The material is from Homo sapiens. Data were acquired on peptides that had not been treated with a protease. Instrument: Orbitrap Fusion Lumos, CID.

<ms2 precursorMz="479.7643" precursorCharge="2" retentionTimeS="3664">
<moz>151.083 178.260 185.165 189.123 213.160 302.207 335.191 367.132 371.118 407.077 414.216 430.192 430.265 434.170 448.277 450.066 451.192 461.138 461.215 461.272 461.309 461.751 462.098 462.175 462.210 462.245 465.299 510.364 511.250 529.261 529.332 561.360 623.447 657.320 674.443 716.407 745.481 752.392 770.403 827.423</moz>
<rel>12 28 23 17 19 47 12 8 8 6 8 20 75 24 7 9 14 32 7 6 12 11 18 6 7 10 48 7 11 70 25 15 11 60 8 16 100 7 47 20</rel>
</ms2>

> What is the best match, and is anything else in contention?
ETAQVQIGL
Posterior probability: 99%

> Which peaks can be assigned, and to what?
189.123 is y2; 302.207 is y3; 430.192 is b4; 430.265 is y4; 511.250 is b5-H2O; 529.261 is b5; 529.332 is y5; 657.320 is b6; 752.392 is b7-H2O; 770.403 is b7; 827.423 is b8

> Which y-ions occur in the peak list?
y2, y3, y4 and y5.